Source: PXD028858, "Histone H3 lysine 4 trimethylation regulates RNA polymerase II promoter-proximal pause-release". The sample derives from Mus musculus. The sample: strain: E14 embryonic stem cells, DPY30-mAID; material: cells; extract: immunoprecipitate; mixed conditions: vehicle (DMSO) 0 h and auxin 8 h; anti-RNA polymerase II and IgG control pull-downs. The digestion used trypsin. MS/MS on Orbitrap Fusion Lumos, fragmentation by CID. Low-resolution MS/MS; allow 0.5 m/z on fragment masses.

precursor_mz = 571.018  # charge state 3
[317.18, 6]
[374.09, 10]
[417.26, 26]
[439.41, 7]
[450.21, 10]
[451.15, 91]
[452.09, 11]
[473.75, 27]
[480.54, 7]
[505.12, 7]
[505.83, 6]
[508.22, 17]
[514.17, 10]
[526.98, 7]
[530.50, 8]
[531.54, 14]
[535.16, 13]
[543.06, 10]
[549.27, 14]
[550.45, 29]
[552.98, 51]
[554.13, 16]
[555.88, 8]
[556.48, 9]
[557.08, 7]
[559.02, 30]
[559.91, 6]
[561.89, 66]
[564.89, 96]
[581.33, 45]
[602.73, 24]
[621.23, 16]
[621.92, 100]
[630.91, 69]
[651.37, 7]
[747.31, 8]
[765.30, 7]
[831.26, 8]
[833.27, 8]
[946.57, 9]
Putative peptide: (tmtpro)-FGPNLLNTVK(tmtpro)
Est. probability: 99%
Modifications: a TMTpro tag on the N-terminus and a TMTpro tag on K10 | Molecular formula: C67[13C]14H133N15[15N]4O20 | Monoisotopic mass: 1710.0325 Da | Share of listed intensity explained: 44% | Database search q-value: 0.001 | From protein: DNA-directed RNA polymerase II subunit RPB7 (Polr2g, P62488) | Protein positions: 18-27 | Species: Mus musculus | Cleavage: one end was not made by the enzyme | Residues the ladder does not order: F1-P3, N4-L5
What each peak is:
417.26	b5^2
451.15	y1
473.75	b6^2
550.45	y2
552.98	y7^2
564.89	precursor-18^3
581.33	b8^2
651.37	y3
747.31	y4-18
765.30	y4
833.27	b5
946.57	b6